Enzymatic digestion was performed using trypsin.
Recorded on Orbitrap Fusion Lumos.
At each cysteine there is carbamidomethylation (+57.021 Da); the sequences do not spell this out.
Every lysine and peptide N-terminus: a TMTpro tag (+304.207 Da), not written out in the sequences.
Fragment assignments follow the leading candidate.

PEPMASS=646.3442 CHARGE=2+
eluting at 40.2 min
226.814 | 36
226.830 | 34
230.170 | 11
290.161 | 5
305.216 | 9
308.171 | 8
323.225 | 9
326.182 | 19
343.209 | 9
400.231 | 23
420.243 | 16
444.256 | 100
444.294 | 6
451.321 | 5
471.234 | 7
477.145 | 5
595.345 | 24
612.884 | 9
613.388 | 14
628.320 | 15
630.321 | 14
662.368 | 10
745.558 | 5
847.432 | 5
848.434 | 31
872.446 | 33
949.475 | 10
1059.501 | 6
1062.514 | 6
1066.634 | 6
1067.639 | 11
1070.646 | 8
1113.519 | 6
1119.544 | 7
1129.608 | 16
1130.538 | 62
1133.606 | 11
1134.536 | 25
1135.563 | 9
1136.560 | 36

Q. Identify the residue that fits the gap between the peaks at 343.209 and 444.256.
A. Between the peaks lies a gap of 101.047, matching threonine (T), for which the residue mass is 101.048.

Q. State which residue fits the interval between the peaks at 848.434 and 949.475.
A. The spacing of 101.041 matches threonine (T), whose residue mass is 101.048.

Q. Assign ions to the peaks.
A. 343.209 -> y3; 444.256 -> y4; 630.321 -> y6; 872.446 -> y8; 420.243 -> b1; 662.368 -> b3; 848.434 -> b5; 949.475 -> b6; 326.182 -> y3-NH3; 305.216 -> intact tag

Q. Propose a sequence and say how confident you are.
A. DIEADTPAR
Assignment confidence: strong

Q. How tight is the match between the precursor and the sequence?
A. From the calculated m/z, 646.3443, an error of -0.1 ppm follows.

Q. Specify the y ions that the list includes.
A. y3, y4, y6 and y8.

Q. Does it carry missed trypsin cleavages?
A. No site was missed.

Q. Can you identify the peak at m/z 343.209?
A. The ion at m/z 343.209 is y3, corresponding to the last 3 residues (PAR), charge 1+.